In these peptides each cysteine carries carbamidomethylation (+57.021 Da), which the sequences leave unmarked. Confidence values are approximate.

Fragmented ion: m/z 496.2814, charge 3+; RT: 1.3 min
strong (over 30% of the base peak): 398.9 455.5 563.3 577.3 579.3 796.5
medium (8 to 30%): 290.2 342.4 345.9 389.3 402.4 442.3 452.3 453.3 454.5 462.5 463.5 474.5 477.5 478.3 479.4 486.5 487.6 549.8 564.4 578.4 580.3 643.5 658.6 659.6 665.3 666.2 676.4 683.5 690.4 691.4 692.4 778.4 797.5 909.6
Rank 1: [-17.0265]-QHNITLLPADLIR (0.40); VEIVELLSQESIK (0.10)
More than one sequence is compatible with the scan.
Annotation, assuming the first: y8++ (455.5) | y10++ (563.3) | b5 (577.3) | b6 (690.4) | b6++ (345.9) | b7++ (402.4) | b9++ (486.5) | b9-H2O++ (477.5) | b6 13C (691.4)

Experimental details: The peptides come from proteins digested with trypsin. MS instrument: LTQ Orbitrap Velos. Fragment masses are of low resolution, good to about 0.5 m/z.